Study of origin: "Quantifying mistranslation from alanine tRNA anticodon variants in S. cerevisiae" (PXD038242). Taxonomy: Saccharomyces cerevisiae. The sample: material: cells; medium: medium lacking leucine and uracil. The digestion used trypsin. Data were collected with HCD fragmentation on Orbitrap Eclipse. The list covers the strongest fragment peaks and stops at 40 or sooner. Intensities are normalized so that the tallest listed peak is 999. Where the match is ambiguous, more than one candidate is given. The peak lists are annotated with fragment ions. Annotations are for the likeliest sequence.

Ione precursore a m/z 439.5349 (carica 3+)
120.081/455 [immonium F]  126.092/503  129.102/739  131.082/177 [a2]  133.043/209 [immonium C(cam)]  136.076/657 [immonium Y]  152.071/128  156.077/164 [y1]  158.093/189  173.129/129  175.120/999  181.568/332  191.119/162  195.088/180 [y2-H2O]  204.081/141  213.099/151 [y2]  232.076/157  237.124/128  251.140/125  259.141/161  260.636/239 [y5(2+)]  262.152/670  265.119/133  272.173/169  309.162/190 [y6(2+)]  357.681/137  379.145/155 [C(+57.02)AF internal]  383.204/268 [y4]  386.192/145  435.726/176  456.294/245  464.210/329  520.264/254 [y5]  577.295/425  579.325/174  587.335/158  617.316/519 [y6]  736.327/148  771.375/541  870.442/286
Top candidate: ASC(+57.02)AFYPHGLGH (prob. 90%)
Elemental formula: C59H81N17O16S; Calculated monoisotopic mass: 1315.5768 Da; Share of listed intensity explained: 32%; Backbone bonds with an ion: 5 of 11; From protein: Uncharacterized peptidase YFR006W (YFR006W, P43590); Species: Saccharomyces cerevisiae; Termini: one end was not made by the enzyme; Residues whose order the peaks leave open: A1-Y6, G9-L10